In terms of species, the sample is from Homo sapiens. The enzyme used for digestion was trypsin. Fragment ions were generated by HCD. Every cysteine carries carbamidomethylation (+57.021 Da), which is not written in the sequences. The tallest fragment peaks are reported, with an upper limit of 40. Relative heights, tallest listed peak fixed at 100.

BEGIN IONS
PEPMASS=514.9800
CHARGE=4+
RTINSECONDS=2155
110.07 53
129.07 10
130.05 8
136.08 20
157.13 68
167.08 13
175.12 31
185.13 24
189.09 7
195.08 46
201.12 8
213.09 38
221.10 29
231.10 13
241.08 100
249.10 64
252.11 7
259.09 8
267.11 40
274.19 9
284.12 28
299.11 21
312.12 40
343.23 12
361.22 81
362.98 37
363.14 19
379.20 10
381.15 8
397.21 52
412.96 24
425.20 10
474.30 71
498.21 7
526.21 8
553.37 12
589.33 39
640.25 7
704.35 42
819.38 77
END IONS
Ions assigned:
| m/z | ion |
|---|---|
| 175.12 | y1+ +R |
| 274.19 | y2+ +V |
| 361.22 | y3+ +S |
| 474.30 | y4+ +L |
| 589.33 | y5+ +D |
| 704.35 | y6+ +D |
| 819.38 | y7+ +D |
| 259.09 | b2+ +EE |
| 241.08 | b2-H2O+ |
| 312.12 | b3-H2O+ |
| 425.20 | b4-H2O+ |
| 231.10 | a2+ |
| 157.13 | int AI-CO |
| 185.13 | int AI |
| 201.12 | int LS |
| 249.10 | int EH-H2O |
| 252.11 | int HN |
| 267.11 | int EH |
| 363.14 | int EHN-H2O |
| 381.15 | int EHN |
| 110.07 | imm H |
| 136.08 | imm Y |
Rank 1: EEAIEHNYGGHDDDLSVR isolated at M+1 - 90%
Elemental formula: C85H126N26O34
Bonds covered: 8 of 17
Protein: Ubiquitin carboxyl-terminal hydrolase 7 (USP7, Q93009)
Organism: Homo sapiens
Observed mass: 2055.891 Da (M+1 peak)
Order not fixed by the main ion series: A3-H11